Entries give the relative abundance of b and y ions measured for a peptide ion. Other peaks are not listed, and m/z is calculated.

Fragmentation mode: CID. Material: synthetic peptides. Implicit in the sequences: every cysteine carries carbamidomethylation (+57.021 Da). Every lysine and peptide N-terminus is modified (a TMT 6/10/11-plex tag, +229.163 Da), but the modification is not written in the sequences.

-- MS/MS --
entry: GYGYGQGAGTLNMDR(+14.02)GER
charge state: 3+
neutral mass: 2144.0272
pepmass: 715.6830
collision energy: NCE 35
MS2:
m/z=266.154; rel=999; assignment=y(4)(2+) / m/z=287.192; rel=95; assignment=b(1) / m/z=361.183; rel=143; assignment=y(3) / m/z=446.209; rel=48; assignment=y(7)(2+) /
m/z=450.255; rel=143; assignment=b(2) / m/z=502.751; rel=95; assignment=y(8)(2+) / m/z=507.276; rel=143; assignment=b(3) / m/z=531.300; rel=95; assignment=y(4) /
m/z=553.275; rel=95; assignment=y(9)(2+) / m/z=581.785; rel=143; assignment=y(10)(2+) / m/z=617.304; rel=143; assignment=y(11)(2+) / m/z=646.327; rel=95; assignment=y(5) /
m/z=670.340; rel=476; assignment=b(4) / m/z=709.844; rel=999; assignment=y(13)(2+) / m/z=727.361; rel=95; assignment=b(5) / m/z=738.355; rel=809; assignment=y(14)(2+) /
m/z=848.397; rel=143; assignment=y(16)(2+) / m/z=855.420; rel=285; assignment=b(6) / m/z=891.410; rel=48; assignment=y(7) / m/z=892.933; rel=95; assignment=b(15)(2+) /
m/z=912.441; rel=143; assignment=b(7) / m/z=921.444; rel=48; assignment=b(16)(2+) / m/z=929.929; rel=333; assignment=y(17)(2+) / m/z=983.478; rel=143; assignment=b(8) /
m/z=985.965; rel=428; assignment=b(17)(2+) / m/z=1040.500; rel=48; assignment=b(9) / m/z=1141.548; rel=95; assignment=b(10) / m/z=1614.742; rel=143; assignment=b(14)

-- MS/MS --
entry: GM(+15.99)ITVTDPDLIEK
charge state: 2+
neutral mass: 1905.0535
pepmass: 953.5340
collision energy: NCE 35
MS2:
m/z=287.192; rel=10; assignment=b(1) / m/z=376.276; rel=153; assignment=y(1) / m/z=434.227; rel=31; assignment=b(2) / m/z=472.287; rel=31; assignment=y(6)(2+) /
m/z=505.318; rel=122; assignment=y(2) / m/z=547.311; rel=41; assignment=b(3) / m/z=618.402; rel=71; assignment=y(3) / m/z=629.858; rel=20; assignment=y(9)(2+) /
m/z=648.359; rel=61; assignment=b(4) / m/z=731.486; rel=479; assignment=y(4) / m/z=747.427; rel=102; assignment=b(5) / m/z=848.475; rel=61; assignment=b(6) /
m/z=943.566; rel=999; assignment=y(6) / m/z=963.502; rel=632; assignment=b(7) / m/z=1058.593; rel=92; assignment=y(7) / m/z=1159.641; rel=184; assignment=y(8) /
m/z=1175.582; rel=173; assignment=b(9) / m/z=1258.709; rel=71; assignment=y(9) / m/z=1288.666; rel=31; assignment=b(10) / m/z=1359.757; rel=102; assignment=y(10) /
m/z=1401.750; rel=41; assignment=b(11) / m/z=1472.841; rel=31; assignment=y(11) / m/z=1530.792; rel=82; assignment=b(12)

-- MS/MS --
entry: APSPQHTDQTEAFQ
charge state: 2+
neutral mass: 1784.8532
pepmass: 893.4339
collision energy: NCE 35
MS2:
m/z=301.207; rel=30; assignment=b(1) / m/z=474.759; rel=20; assignment=b(7)(2+) / m/z=485.292; rel=70; assignment=b(3) / m/z=532.272; rel=40; assignment=b(8)(2+) /
m/z=582.345; rel=20; assignment=b(4) / m/z=595.272; rel=10; assignment=y(5) / m/z=596.301; rel=110; assignment=b(9)(2+) / m/z=646.825; rel=40; assignment=b(10)(2+) /
m/z=710.403; rel=100; assignment=b(5) / m/z=711.347; rel=390; assignment=b(11)(2+) / m/z=723.331; rel=20; assignment=y(6) / m/z=743.334; rel=10; assignment=y(13)(2+) /
m/z=746.865; rel=999; assignment=b(12)(2+) / m/z=820.399; rel=789; assignment=b(13)(2+) / m/z=838.358; rel=10; assignment=y(7) / m/z=847.462; rel=110; assignment=b(6) /
m/z=939.405; rel=20; assignment=y(8) / m/z=948.510; rel=70; assignment=b(7) / m/z=1063.537; rel=90; assignment=b(8) / m/z=1076.464; rel=50; assignment=y(9) /
m/z=1191.596; rel=50; assignment=b(9) / m/z=1292.643; rel=20; assignment=b(10) / m/z=1301.576; rel=40; assignment=y(11) / m/z=1421.686; rel=20; assignment=b(11) /
m/z=1485.661; rel=30; assignment=y(13) / m/z=1492.723; rel=10; assignment=b(12)

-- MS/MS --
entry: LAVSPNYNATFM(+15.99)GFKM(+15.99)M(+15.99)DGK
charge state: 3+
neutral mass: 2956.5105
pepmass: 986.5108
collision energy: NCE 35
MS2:
m/z=343.254; rel=160; assignment=b(1) / m/z=376.276; rel=67; assignment=y(1) / m/z=414.291; rel=240; assignment=b(2) / m/z=433.297; rel=999; assignment=y(2) /
m/z=513.360; rel=413; assignment=b(3) / m/z=548.324; rel=40; assignment=y(3) / m/z=600.392; rel=373; assignment=b(4) / m/z=673.864; rel=13; assignment=y(7)(2+) /
m/z=695.360; rel=53; assignment=y(4) / m/z=702.375; rel=53; assignment=y(8)(2+) / m/z=775.893; rel=40; assignment=y(9)(2+) / m/z=811.488; rel=67; assignment=b(6) /
m/z=842.395; rel=40; assignment=y(5) / m/z=849.427; rel=27; assignment=y(10)(2+) / m/z=899.951; rel=53; assignment=y(11)(2+) / m/z=935.469; rel=240; assignment=y(12)(2+) /
m/z=974.551; rel=40; assignment=b(7) / m/z=992.491; rel=27; assignment=y(13)(2+) / m/z=1058.569; rel=160; assignment=b(15)(2+) / m/z=1074.022; rel=27; assignment=y(14)(2+) /
m/z=1088.594; rel=80; assignment=b(8) / m/z=1131.044; rel=27; assignment=y(15)(2+) / m/z=1132.086; rel=67; assignment=b(16)(2+) / m/z=1159.631; rel=280; assignment=b(9) /
m/z=1179.570; rel=293; assignment=y(16)(2+) / m/z=1199.653; rel=586; assignment=y(6) / m/z=1205.604; rel=40; assignment=b(17)(2+) / m/z=1223.086; rel=226; assignment=y(17)(2+) /
m/z=1260.679; rel=93; assignment=b(10) / m/z=1263.118; rel=919; assignment=b(18)(2+) / m/z=1272.620; rel=146; assignment=y(18)(2+) / m/z=1291.628; rel=40; assignment=b(19)(2+) /
m/z=1308.139; rel=200; assignment=y(19)(2+) / m/z=1346.721; rel=13; assignment=y(7) / m/z=1403.743; rel=53; assignment=y(8) / m/z=1407.747; rel=53; assignment=b(11) /
m/z=1550.778; rel=13; assignment=y(9) / m/z=1554.782; rel=27; assignment=b(12) / m/z=1798.894; rel=13; assignment=y(11)

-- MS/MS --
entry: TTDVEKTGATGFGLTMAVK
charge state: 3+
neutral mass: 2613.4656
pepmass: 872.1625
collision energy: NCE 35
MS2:
m/z=331.218; rel=76; assignment=b(1) / m/z=376.276; rel=484; assignment=y(1) / m/z=432.266; rel=45; assignment=b(2) / m/z=446.280; rel=15; assignment=y(6)(2+) /
m/z=474.791; rel=76; assignment=y(7)(2+) / m/z=475.344; rel=303; assignment=y(2) / m/z=546.381; rel=363; assignment=y(3) / m/z=547.292; rel=818; assignment=b(3) /
m/z=548.325; rel=303; assignment=y(8)(2+) / m/z=566.834; rel=121; assignment=b(6)(2+) / m/z=576.836; rel=30; assignment=y(9)(2+) / m/z=617.358; rel=151; assignment=b(7)(2+) /
m/z=627.360; rel=30; assignment=y(10)(2+) / m/z=645.869; rel=166; assignment=b(8)(2+) / m/z=646.361; rel=212; assignment=b(4) / m/z=662.878; rel=15; assignment=y(11)(2+) /
m/z=677.422; rel=379; assignment=y(4) / m/z=681.387; rel=394; assignment=b(9)(2+) / m/z=691.389; rel=30; assignment=y(12)(2+) / m/z=731.911; rel=197; assignment=b(10)(2+) /
m/z=741.913; rel=121; assignment=y(13)(2+) / m/z=760.422; rel=469; assignment=b(11)(2+) / m/z=775.404; rel=257; assignment=b(5) / m/z=778.469; rel=545; assignment=y(5) /
m/z=833.956; rel=257; assignment=b(12)(2+) / m/z=862.467; rel=288; assignment=b(13)(2+) / m/z=891.553; rel=121; assignment=y(6) / m/z=919.009; rel=696; assignment=b(14)(2+) /
m/z=920.542; rel=469; assignment=y(14)(2+) / m/z=948.575; rel=439; assignment=y(7) / m/z=969.533; rel=500; assignment=b(15)(2+) / m/z=985.063; rel=45; assignment=y(15)(2+) /
m/z=1034.597; rel=999; assignment=y(16)(2+) / m/z=1070.572; rel=530; assignment=b(17)(2+) / m/z=1092.111; rel=121; assignment=y(17)(2+) / m/z=1095.643; rel=106; assignment=y(8) /
m/z=1120.106; rel=318; assignment=b(18)(2+) / m/z=1132.661; rel=45; assignment=b(6) / m/z=1142.635; rel=166; assignment=y(18)(2+) / m/z=1152.665; rel=197; assignment=y(9) /
m/z=1233.709; rel=45; assignment=b(7) / m/z=1253.713; rel=106; assignment=y(10) / m/z=1290.731; rel=30; assignment=b(8) / m/z=1324.750; rel=45; assignment=y(11) /
m/z=1361.768; rel=30; assignment=b(9) / m/z=1381.771; rel=76; assignment=y(12) / m/z=1462.815; rel=15; assignment=b(10) / m/z=1482.819; rel=45; assignment=y(13)